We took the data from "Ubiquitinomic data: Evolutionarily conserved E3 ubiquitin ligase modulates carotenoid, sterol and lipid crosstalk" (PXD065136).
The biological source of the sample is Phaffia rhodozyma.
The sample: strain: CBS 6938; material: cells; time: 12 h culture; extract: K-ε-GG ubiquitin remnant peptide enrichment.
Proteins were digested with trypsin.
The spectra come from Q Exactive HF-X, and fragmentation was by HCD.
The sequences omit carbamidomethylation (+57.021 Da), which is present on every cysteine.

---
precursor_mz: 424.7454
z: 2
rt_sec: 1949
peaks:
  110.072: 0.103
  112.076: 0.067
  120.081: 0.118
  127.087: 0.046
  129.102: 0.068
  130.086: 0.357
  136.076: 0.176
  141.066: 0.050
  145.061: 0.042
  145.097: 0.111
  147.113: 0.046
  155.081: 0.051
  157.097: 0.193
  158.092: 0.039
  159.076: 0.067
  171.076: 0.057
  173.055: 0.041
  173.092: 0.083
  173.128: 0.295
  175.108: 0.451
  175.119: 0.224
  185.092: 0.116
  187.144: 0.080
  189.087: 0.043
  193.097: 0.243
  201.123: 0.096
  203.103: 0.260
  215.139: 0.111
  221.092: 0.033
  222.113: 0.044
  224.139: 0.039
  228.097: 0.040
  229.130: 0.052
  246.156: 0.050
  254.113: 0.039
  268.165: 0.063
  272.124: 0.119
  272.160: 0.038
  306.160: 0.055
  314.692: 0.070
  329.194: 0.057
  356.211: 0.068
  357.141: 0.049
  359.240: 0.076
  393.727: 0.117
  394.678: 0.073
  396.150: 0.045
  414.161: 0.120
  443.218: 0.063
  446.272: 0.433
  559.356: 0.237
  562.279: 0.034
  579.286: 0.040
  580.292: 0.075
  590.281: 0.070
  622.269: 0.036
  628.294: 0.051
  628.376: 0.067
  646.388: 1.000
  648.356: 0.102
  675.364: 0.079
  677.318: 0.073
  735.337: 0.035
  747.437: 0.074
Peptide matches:
  TTSLSLAR (prob. 0.99)
Modifications: none; Molecular formula: C35H65N11O13; Bonds covered: 7 of 7; Source protein: WD40 repeat-containing protein (A0A0F7SGN0); Position in protein: 82-89; Neutral mass: 847.476 Da; Order not fixed by the main ion series: none
Annotation: y1 +R at 175.119 | y2 +A at 246.156 | y3 +L at 359.240 | y4 +S at 446.272 | y5 +L at 559.356 | y6 +S at 646.388 | y7 +T at 747.437 | b2 +TT at 203.103 | y1-NH3 at 158.092 | y2-NH3 at 229.130 | y6-H2O at 628.376 | y6-H2O(2+) at 314.692 | b2-H2O at 185.092 | b3-H2O at 272.124 | a2 at 175.108 | int TS-H2O at 171.076 | int SL-CO at 173.128 | int TS at 189.087 | int SL at 201.123 | int SLA at 272.160